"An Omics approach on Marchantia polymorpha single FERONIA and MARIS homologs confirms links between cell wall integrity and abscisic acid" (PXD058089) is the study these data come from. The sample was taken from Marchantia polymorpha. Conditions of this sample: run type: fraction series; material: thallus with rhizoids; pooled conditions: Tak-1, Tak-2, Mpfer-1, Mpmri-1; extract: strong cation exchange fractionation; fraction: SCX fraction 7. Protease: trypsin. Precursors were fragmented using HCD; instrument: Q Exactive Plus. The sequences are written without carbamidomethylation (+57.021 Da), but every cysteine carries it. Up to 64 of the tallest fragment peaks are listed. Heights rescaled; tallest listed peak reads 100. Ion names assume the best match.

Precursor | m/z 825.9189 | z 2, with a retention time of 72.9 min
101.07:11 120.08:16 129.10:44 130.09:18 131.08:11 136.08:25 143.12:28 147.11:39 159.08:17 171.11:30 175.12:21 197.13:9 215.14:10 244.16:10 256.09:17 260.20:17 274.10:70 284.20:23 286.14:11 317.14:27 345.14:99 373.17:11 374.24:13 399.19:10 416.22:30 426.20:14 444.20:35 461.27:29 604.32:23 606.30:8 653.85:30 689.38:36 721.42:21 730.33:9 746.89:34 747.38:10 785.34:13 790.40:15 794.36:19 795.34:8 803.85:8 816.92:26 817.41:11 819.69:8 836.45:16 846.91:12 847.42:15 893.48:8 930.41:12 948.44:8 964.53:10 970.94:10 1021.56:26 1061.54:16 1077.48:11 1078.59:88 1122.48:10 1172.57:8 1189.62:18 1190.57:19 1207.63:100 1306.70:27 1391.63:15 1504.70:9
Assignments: 120.08 [Imm-F] | 129.10 [y1-H2O] | 130.09 [y1-NH3] | 131.08 [a2] | 143.12 [int(AV-CO)] | 147.11 [y1] | 159.08 [b2] | 171.11 [int(AV)] | 256.09 [b3-H2O] | 260.20 [y2] | 274.10 [b3] | 286.14 [int(DAV)] | 317.14 [a4] | 345.14 [b4] | 373.17 [int(SDAV)] | 374.24 [y3] | 399.19 [b9-H2O²⁺] | 416.22 [a5] | 426.20 [b5-H2O] | 444.20 [b5] | 461.27 [y4] | 604.32 [y11²⁺] | 653.85 [y12²⁺] | 689.38 [y13²⁺] | 721.42 [y6] | 746.89 [y14²⁺] | 790.40 [y15²⁺] | 816.92 [precursor-H2O²⁺] | 817.41 [precursor-NH3²⁺] | 836.45 [y7] | 930.41 [b10] | 964.53 [y8] | 1021.56 [y9] | 1077.48 [b11] | 1078.59 [y10] | 1172.57 [b12-H2O] | 1189.62 [y11-H2O] | 1190.57 [b12] | 1207.63 [y11] | 1306.70 [y12] | 1391.63 [b14]
Candidate: ASDAVEGGKDFLSNLK, very strong
PTMs: none
Elemental formula: C71H115N19O26
Calculated mass: 1649.8261 Da
Error: -1.7 ppm
Matched intensity: 80%
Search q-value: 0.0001
Neutral mass: 1649.823 Da
Residues whose order the peaks leave open: none